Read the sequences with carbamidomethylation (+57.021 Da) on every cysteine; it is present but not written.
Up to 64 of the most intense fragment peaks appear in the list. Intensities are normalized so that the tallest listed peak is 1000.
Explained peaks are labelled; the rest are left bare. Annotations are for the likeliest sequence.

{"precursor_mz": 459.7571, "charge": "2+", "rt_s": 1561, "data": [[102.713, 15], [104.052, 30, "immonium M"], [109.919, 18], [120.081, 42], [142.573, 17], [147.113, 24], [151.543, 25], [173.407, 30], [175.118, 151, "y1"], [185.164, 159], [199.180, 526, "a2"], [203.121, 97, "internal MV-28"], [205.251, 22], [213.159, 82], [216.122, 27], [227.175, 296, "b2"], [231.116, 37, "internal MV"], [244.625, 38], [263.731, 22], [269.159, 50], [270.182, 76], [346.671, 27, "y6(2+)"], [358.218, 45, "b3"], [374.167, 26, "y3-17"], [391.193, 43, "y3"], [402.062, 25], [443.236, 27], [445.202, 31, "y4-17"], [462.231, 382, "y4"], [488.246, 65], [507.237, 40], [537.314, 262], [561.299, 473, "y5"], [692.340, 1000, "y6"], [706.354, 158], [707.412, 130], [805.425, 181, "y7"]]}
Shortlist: {"LLMVATDR": "99%"}
Monoisotopic mass: 917.5004 Da
Precursor mass error: -0.9 ppm
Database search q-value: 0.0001
Taxon: Ferrimicrobium acidiphilum
Neutral mass: 917.500 Da

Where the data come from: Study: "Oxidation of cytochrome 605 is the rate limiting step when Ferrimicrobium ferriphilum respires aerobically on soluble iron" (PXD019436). The material is from Ferrimicrobium acidiphilum DSM 19497. The protease here was trypsin. Instrument: Orbitrap Fusion; fragmentation: HCD.